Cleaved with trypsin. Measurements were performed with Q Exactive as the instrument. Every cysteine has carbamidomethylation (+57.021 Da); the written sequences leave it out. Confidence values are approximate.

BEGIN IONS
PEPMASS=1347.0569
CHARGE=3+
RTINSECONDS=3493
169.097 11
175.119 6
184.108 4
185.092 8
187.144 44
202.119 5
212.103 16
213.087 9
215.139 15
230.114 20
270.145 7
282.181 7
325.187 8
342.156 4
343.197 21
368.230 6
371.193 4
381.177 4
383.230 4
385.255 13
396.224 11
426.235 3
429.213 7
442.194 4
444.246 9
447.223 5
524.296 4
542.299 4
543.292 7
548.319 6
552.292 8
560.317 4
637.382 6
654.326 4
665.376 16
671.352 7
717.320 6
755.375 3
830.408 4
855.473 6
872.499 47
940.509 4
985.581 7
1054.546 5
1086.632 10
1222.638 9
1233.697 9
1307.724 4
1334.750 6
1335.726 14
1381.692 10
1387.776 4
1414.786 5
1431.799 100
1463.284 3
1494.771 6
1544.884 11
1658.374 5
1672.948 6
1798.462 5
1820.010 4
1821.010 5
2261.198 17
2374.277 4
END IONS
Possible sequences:
1. TIQTPALNFQPLGFHLPSQEFQIPTFTIPNLYPLR: 99%
Modifications: none
Molecular formula: C192H288N46O50
Monoisotopic mass: 4038.1407 Da
Mass error: +2.0 ppm
Bonds covered: 18 of 34
Observed mass: 4038.149 Da
Fragment ions: 1431.799 -> y12 | 872.499 -> y7 | 187.144 -> a2 | 343.197 -> b3 | 230.114 -> int(QT) | 2261.198 -> y19 | 212.103 -> int(PN) | 665.376 -> int(PLGFHL) | 215.139 -> b2 | 385.255 -> y3 | 1544.884 -> y13 | 396.224 -> int(PALN) | 169.097 -> int(PA) | 1086.632 -> y9 | 444.246 -> b4 | 1233.697 -> y10 | 552.292 -> int(PLGFH) | 325.187 -> b3-H2O | 185.092 -> int(PS) | 671.352 -> int(PALNFQ) | 985.581 -> y8 | 270.145 -> int(TPA) | 543.292 -> int(PALNF) | 282.181 -> int(PAL) | 855.473 -> y7-NH3 | 717.320 -> int(PSQEFQ) | 368.230 -> y3-NH3 | 548.319 -> y4 | 175.119 -> y1 | 1672.948 -> y14 | 1334.750 -> y11 | 1821.010 -> y15 isotope | 202.119 -> int(QT-CO) | 1798.462 -> y31²⁺ | 447.223 -> int(PTFT) | 1820.010 -> y15 | 184.108 -> int(PN-CO) | 342.156 -> int(GFH) | 2374.277 -> y20 | 383.230 -> int(TPAL) | 442.194 -> int(PSQE) | 1463.284 -> y25²⁺ | 426.235 -> b4-H2O